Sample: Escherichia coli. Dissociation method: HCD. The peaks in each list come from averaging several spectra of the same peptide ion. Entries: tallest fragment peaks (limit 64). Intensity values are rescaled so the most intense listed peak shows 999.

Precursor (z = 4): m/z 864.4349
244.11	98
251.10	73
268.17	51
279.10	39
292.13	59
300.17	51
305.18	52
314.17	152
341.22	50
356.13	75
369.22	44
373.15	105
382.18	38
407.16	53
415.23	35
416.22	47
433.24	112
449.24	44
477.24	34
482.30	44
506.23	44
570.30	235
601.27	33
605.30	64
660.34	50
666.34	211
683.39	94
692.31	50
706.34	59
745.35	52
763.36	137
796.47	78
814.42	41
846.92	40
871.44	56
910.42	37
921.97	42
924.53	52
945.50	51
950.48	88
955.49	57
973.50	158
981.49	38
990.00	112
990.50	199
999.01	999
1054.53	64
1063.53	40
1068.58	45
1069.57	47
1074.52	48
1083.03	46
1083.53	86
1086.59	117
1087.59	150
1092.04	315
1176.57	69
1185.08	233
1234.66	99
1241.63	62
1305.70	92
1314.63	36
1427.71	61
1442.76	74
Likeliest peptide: VVDYQTGPIIWGEPGTNGQHAFYQLIHQGTK
Estimated probability: 99%
Also possible: n/a
PTMs: none
Chemical formula: C158H232N42O46
Intensity explained: 91%
Backbone bonds with an ion: 24 of 30
Protein's organism: Escherichia coli
Stretches of unproven order: V1-D3, P8-I9, G18-Q19, G29-K31
Matched peaks: 999.01 y(18)++, 1092.04 y(20)++, 570.30 y(5), 1185.08 y(21)++, 666.34 y(18)+++, 990.50 y(18)-NH3++, 973.50 b(9), 314.17 b(3), 1087.59 y(9), 763.36 b(7), 1086.59 b(10), 433.24 y(4), 990.00 y(18)-H2O++, 373.15 WGE internal, 1234.66 y(10), 244.11 WG internal, 683.39 y(6), 1305.70 y(11), 950.48 y(17)++, 1083.53 y(20)-NH3++, 796.47 y(7), 1442.76 y(12), 251.10 DY-CO internal, 1176.57 y(21)-NH3++, 1054.53 y(19)-H2O++, 605.30 b(5), 1241.63 y(22)++, 706.34 b(6), 292.13 YQ internal, 955.49 b(9)-H2O, 871.44 y(15)++, 407.16 DYQ internal, 305.18 y(3), 924.53 y(8), 745.35 b(7)-H2O, 300.17 IW internal, 945.50 a(9), 268.17 GPI internal, 1069.57 b(10)-H2O 13C, 416.22 y(4)-NH3, 1083.03 y(20)-H2O++, 1068.58 b(10)-H2O, 449.24 a(4), 369.22 TGPI internal, 506.23 VDYQ internal, 921.97 y(16)++, 814.42 y(14)++, 1063.53 y(19)++, 279.10 DY internal, 382.18 AFY internal, 415.23 y(4)-H2O, 477.24 b(4)